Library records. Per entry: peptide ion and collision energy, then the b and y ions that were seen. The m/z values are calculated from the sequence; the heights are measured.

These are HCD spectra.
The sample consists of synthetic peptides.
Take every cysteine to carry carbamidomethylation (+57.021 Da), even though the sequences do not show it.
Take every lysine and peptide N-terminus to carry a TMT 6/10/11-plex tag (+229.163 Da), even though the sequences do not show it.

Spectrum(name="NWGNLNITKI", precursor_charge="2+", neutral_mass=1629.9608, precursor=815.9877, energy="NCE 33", m_z=[344.213, 489.360, 530.292, 587.314, 590.407, 701.357, 703.492, 750.440, 814.441, 817.534, 928.484, 930.619, 1041.568, 1044.661, 1101.683, 1142.616, 1287.762], intensity=[710, 260, 350, 180, 490, 280, 150, 1000, 290, 360, 330, 180, 250, 100, 340, 120, 240], annotation=["b1", "y2", "b2", "b3", "y3", "b4", "y4", "b9++", "b5", "y5", "b6", "y6", "b7", "y7", "y8", "b8", "y9"])

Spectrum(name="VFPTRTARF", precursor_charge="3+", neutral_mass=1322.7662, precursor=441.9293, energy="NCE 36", m_z=[166.086, 322.187, 325.690, 329.239, 415.758, 424.741, 466.282, 476.307, 494.272, 498.275, 501.800, 674.407, 848.474], intensity=[90, 20, 20, 650, 60, 260, 60, 1000, 250, 120, 110, 70, 50], annotation=["y1", "y2", "y5++", "b1", "b5++", "y7++", "b6++", "b2", "y4", "y8++", "b7++", "b4", "y7"])

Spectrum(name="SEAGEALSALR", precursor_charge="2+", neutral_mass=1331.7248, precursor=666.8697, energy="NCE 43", m_z=[175.119, 288.203, 317.202, 359.240, 446.245, 517.282, 559.356, 574.303, 630.393, 703.346, 759.436, 774.383, 816.457, 887.467, 974.499, 1016.537, 1045.536], intensity=[1000, 90, 240, 70, 300, 160, 50, 190, 200, 620, 20, 500, 70, 240, 80, 50, 30], annotation=["y1", "y2", "b1", "y3", "b2", "b3", "y5", "b4", "y6", "b5", "y7", "b6", "y8", "b7", "b8", "y10", "b9"])

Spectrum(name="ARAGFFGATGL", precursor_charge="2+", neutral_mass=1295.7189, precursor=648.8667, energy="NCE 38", m_z=[132.102, 189.123, 290.171, 301.207, 361.208, 366.721, 418.230, 440.256, 457.308, 468.766, 504.285, 528.346, 554.809, 565.298, 583.319, 585.367, 732.435, 879.504, 936.525, 996.526, 1007.562, 1108.610, 1165.632], intensity=[490, 960, 440, 70, 30, 120, 20, 180, 80, 940, 1000, 20, 730, 20, 540, 50, 80, 60, 210, 20, 200, 40, 40], annotation=["y1", "y2", "y3", "b1", "y4", "b5++", "y5", "b6++", "b2", "b7++", "b8++", "b3", "b9++", "y6", "b10++", "b4", "b5", "b6", "b7", "y10", "b8", "b9", "b10"])